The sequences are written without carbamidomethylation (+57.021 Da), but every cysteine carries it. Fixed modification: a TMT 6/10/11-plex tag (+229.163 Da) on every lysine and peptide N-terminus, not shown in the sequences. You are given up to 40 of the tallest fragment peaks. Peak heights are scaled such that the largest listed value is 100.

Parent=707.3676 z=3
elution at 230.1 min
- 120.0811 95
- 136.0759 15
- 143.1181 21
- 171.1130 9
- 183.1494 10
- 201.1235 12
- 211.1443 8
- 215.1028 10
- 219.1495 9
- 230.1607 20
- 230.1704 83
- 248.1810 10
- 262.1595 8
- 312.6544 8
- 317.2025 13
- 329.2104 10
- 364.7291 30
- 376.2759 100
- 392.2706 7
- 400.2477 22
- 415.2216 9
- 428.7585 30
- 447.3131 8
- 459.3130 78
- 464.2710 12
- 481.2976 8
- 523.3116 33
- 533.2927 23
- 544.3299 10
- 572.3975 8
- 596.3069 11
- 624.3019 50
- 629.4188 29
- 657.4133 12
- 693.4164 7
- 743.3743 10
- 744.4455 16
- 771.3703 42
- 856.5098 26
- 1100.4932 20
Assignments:
m/z 376.28: y1
m/z 523.31: y2
m/z 262.16: y2²⁺
m/z 693.42: y4
m/z 317.20: b1
m/z 464.27: b2
m/z 624.30: b3
m/z 771.37: b4
m/z 1100.49: b7
m/z 459.31: y2-CH4SO
m/z 230.16: y2-CH4SO²⁺
m/z 572.40: y3-CH4SO
m/z 629.42: y4-CH4SO
m/z 744.45: y5-CH4SO
m/z 596.31: a3
m/z 743.37: a4
m/z 143.12: internal GL-CO
m/z 171.11: internal GL
m/z 215.10: internal VD
m/z 120.08: imm. F
m/z 230.17: cleaved tag
ID: SFCFVDDLVDGLM(+15.99)K
Confidence in the match: 0.99
Alternatives: n/a
PTMs: oxidation on M13 | Molecular formula: C89[13C]8H152N18[15N]2O28S2 | Error: +3.5 ppm | Matched intensity: 72% | Cleavages seen: 8 of 13 | Measured neutral mass: 2119.081 Da

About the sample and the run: Source organism: Emiliania huxleyi. Digestion was done with trypsin. The instrument in this experiment was Q Exactive HF; ions were fragmented by HCD.